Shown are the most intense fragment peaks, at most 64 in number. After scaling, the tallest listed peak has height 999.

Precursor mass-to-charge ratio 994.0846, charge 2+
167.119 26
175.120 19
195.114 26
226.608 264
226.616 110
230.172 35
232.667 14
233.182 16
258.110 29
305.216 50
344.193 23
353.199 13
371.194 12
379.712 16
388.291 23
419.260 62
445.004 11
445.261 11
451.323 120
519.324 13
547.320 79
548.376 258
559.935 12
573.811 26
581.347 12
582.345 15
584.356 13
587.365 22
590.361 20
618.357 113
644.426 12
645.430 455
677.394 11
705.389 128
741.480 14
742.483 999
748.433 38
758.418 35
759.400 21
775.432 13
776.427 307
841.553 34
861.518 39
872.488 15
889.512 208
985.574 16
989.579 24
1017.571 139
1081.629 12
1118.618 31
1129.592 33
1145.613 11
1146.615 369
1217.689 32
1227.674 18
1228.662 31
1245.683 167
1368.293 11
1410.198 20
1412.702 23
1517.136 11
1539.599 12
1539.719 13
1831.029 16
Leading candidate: (tmtpro)-NQASAIQEVPPPK(tmtpro) (confident)
Precursor error: +7.6 ppm; Share of listed intensity explained: 83%; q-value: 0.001; Protein match: Cullin-9 (Cul9, Q80TT8); Protein positions: 2319-2331; Measured neutral mass: 1986.155 Da; Stretches of unproven order: none
Ions assigned: y4 742.48 | y3 645.43 | b8 1146.62 | b5 776.43 | y2 548.38 | b6 889.51 | b9 1245.68 | b7 1017.57 | b4 705.39 | y1 451.32 | b3 618.36 | b2 547.32 | b1 419.26 | whole tag 305.22 | a6 861.52 | a5 748.43 | b5-H2O 758.42 | y5 841.55 | b8-NH3 1129.59 | a9 1217.69 | b9-NH3 1228.66 | a8 1118.62 | int QE 258.11 | int PP-CO 167.12 | int PP 195.11 | a7 989.58 | b5-NH3 759.40 | a3 590.36 | b9-H2O 1227.67 | precursor-NH3^2 985.57 | b6-NH3 872.49 | a2 519.32 | int IQE 371.19 | y7-NH3 1081.63 | a4 677.39

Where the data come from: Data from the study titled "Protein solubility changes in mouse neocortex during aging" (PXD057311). The sample derives from Mus musculus. Cleaved with trypsin. The fragmentation method was HCD, and the measurements were made on Orbitrap Exploris 480.